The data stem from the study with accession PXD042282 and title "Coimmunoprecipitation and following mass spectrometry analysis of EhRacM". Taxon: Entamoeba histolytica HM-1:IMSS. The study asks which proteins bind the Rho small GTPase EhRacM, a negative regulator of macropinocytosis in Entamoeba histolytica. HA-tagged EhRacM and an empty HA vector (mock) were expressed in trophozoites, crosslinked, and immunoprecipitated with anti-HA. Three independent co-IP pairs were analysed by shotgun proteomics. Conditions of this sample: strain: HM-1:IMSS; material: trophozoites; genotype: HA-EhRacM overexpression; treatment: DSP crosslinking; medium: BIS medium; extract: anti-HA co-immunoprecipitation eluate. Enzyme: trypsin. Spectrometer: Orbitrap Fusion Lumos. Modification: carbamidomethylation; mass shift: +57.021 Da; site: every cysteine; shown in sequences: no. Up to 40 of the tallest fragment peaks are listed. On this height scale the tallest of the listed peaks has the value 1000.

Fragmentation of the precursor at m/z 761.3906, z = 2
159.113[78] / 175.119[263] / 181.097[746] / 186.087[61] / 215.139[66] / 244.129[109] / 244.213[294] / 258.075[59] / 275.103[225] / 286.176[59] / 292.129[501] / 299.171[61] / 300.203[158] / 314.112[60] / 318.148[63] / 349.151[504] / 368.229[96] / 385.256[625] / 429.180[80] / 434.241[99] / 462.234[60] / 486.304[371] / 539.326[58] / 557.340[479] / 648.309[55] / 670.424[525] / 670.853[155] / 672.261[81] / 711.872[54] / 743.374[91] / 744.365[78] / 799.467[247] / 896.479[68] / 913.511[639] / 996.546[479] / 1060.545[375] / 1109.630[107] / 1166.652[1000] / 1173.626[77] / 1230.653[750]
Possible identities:
1. YQGLM[+15.9949]NELATPLR (prob. 99%)
Elemental formula: C66H108N18O21S
Theoretical neutral mass: 1520.7657 Da
Bond coverage: 10 of 12
Observed mass: 1520.767 Da
Assigned peaks:
- y11-CH4SO, 1166.652
- y11, 1230.653
- y8, 913.511
- y3, 385.256
- y6, 670.424
- b3, 349.151
- b2, 292.129
- y9-CH4SO, 996.546
- y5, 557.340
- y9, 1060.545
- y4, 486.304
- y1, 175.119
- y7, 799.467
- b2-NH3, 275.103
- y12-H2O²⁺, 670.853
- y10-CH4SO, 1109.630
- a4, 434.241
- y3-NH3, 368.229
- y10, 1173.626
- y8-NH3, 896.479
- int GLM[+15.9949], 318.148
- int QG, 186.087
- int QGL, 299.171
- b4, 462.234
- int LAT, 286.176
- y5-H2O, 539.326